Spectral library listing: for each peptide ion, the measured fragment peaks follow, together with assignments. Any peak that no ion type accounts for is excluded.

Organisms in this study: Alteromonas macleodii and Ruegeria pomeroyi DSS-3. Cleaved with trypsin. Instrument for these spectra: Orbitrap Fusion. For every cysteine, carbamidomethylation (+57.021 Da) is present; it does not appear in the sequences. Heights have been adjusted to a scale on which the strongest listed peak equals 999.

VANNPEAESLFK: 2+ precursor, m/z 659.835
171.113 251 b2
186.087 106 internal AN
199.108 49 internal PE-28
201.098 96 internal NN-28
227.102 107 internal PE
229.093 205 internal NN
285.155 178 b3
294.181 188 y2
298.139 118 internal PEA
300.129 71 internal ANN
382.171 80 b4-17
399.197 94 b4
407.265 61 y3
427.183 141 internal PEAE
451.734 48 y8-18(2+)
460.740 248 y8(2+)
494.297 218 y4
514.214 54 internal PEAES
623.340 117 y5
627.299 68 internal PEAESL
694.376 222 y6
805.408 98 y7-18
823.420 134 y7
920.472 999 y8
1034.514 130 y9
1148.558 101 y10
1219.596 48 y11
Estimated probability: 0.99

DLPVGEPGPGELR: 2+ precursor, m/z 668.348
169.133 394 internal PV-28
175.119 56 y1
197.128 252 internal PV
201.123 193 a2
229.118 61 b2
254.150 122 internal PVG
271.178 19 y2-17
284.124 30 internal GEP
286.138 25 internal VGE
288.203 100 y2
326.171 79 b3
363.200 49 y7(2+)
383.192 294 internal PVGE
438.198 21 internal PGPGE
554.293 159 y11(2+)
571.319 38 y5
583.309 22 a6
611.307 21 b6
628.341 48 y6
725.393 999 y7
854.436 50 y8
893.447 20 y9-18
911.457 508 y9
1010.525 137 y10
1107.578 140 y11
Estimated probability: 0.99